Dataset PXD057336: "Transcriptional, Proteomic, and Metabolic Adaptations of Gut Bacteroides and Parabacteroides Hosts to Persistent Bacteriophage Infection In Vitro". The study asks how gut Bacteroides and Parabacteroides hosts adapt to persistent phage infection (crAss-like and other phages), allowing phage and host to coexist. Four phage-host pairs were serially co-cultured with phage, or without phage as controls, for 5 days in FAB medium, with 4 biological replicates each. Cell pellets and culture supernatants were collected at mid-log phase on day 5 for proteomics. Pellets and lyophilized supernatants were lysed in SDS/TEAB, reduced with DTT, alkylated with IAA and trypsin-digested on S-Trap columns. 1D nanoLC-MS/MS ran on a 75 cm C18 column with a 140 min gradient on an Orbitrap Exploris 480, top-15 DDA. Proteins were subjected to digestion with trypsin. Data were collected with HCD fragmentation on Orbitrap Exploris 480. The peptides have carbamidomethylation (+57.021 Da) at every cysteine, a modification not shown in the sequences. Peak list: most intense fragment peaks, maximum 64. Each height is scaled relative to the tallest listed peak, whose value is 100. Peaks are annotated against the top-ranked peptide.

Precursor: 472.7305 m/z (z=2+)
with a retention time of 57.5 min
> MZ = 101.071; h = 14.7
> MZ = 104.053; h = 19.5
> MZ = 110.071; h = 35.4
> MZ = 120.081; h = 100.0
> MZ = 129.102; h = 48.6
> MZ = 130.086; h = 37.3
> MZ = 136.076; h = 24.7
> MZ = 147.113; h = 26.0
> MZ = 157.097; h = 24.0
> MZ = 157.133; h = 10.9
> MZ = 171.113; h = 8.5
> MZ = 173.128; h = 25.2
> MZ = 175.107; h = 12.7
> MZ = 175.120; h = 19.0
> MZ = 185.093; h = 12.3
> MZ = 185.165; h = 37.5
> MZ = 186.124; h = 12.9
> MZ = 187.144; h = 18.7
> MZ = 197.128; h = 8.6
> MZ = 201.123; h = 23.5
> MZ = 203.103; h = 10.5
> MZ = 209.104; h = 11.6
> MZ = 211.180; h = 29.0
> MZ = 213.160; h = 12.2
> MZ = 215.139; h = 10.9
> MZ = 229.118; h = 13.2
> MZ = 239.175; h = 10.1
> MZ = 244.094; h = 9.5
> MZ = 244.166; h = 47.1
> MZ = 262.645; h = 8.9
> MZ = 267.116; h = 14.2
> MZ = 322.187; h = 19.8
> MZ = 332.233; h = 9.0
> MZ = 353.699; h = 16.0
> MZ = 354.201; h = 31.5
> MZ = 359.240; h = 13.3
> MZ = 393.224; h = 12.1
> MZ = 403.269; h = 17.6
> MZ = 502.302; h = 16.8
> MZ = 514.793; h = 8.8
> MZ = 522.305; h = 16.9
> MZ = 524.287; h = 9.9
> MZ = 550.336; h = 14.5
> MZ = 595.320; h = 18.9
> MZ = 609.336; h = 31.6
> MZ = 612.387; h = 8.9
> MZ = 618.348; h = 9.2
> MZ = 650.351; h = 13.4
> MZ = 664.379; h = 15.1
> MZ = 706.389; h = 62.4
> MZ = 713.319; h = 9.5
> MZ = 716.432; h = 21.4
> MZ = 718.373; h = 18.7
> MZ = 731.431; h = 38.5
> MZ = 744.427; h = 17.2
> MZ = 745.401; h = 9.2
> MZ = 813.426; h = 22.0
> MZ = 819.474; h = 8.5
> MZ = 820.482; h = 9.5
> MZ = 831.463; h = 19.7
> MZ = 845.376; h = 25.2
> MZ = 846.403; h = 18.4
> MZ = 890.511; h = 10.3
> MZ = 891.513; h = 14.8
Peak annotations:
m/z 147.11: y1
m/z 845.38: y7
m/z 157.10: b2
m/z 130.09: y1-17
m/z 129.10: a2
m/z 104.05: immonium M
m/z 120.08: immonium F
m/z 136.08: immonium Y
First choice: VGFEYAMK, probability 90%
Modifications: none
Chemical formula: C44H65N9O12S
Calculated mass: 943.4473 Da
Mass error: -0.9 ppm
Intensity explained: 24%
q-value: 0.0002
Order taken from the database: F3-M7
Probably co-isolated: TTALHAIPSYAIR/3 at m/z 471.93, with y1 175.12, b2 203.10, y3 359.24, y4 522.31, b5 524.29, b6 595.32, y5 609.34, y6 706.39, y7 819.47, y8 890.51